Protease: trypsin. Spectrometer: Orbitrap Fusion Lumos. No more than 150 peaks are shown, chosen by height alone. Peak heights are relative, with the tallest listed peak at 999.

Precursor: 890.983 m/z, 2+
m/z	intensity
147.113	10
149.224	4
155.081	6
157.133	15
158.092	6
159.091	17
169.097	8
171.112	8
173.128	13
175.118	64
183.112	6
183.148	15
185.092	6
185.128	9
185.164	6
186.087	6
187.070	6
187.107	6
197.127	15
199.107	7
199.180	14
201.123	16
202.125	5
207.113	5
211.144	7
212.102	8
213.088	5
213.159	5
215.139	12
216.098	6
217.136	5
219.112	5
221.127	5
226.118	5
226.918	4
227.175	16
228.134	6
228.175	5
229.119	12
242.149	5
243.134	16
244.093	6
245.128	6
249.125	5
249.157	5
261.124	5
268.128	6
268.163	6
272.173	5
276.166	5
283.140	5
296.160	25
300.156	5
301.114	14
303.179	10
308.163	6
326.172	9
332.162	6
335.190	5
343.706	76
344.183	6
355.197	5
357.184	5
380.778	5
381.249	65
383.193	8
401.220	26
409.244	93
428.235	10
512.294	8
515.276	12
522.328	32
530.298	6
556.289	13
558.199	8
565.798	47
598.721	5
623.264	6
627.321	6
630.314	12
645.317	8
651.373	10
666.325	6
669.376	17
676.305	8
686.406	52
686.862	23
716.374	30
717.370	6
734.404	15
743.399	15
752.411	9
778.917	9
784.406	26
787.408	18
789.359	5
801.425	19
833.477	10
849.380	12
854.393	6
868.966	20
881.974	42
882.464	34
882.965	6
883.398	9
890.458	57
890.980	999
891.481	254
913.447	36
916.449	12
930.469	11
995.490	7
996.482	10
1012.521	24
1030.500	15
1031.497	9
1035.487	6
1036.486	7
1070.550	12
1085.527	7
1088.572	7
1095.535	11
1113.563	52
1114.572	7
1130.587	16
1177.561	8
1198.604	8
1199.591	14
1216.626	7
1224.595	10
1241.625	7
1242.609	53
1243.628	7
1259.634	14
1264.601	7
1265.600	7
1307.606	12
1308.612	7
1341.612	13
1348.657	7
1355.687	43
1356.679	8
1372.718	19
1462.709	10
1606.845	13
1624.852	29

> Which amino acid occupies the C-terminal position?
It is arginine (R).

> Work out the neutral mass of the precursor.
1779.951 Da = 2 × (m/z − 1.00728).

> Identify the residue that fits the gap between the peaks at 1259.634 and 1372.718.
The gap is 113.084, which matches leucine or isoleucine (L/I), residue mass 113.084.

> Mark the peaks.
mz,ion
175.118,y1 +R
686.406,y5
801.425,y6 +D
930.469,y7 +E
515.276,y8++ +V
1130.587,y9 +T
565.798,y9++
1259.634,y10 +E
630.314,y10++
1372.718,y11 +L
686.862,y11++
743.399,y12++ +I
778.917,y13++ +A
296.160,b3 +[-17.0265]-QIA
409.244,b4 +I
522.328,b5 +L
651.373,b6 +E
752.411,b7 +T
1606.845,b14
158.092,y1-NH3
428.235,y3-NH3
556.289,y4-NH3
669.376,y5-NH3
784.406,y6-NH3
913.447,y7-NH3
1012.521,y8-NH3
1113.563,y9-NH3
1241.625,y10-H2O
1242.609,y10-NH3
1355.687,y11-NH3
207.113,b2-H2O
734.404,b7-H2O
833.477,b8-H2O
197.127,a2
268.163,a3
381.249,a4
881.974,precursor-H2O++
882.464,precursor-NH3++
890.980,precursor++
157.133,IA-CO internal
173.128,TV-CO internal
183.112,TV-H2O internal
185.128,IA internal
199.180,IL-CO internal
201.123,TV internal
215.139,LE-CO internal
227.175,IL internal
229.119,VE internal
242.149,IQ internal
243.134,LE internal
326.172,LET-H2O internal
344.183,LET internal
512.294,IQNR internal
202.125,TV internal M+1
882.965,precursor-NH3++ M+1
891.481,precursor++ M+1
1114.572,y9-NH3 M+1
1356.679,y11-NH3 M+1

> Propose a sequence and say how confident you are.
[-17.0265]-QIAILETVEDIQNRR
Confidence in the match: 0.99

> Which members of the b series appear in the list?
b3, b4, b5, b6, b7 and b14.

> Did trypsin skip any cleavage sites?
The count is 1, after R14.

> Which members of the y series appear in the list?
y1, y5, y6, y7, y8, y9, y10, y11, y12 and y13.

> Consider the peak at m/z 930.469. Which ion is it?
m/z: 930.469 | Ion: y7 | Description: the last 7 residues (EDIQNRR), charge 1+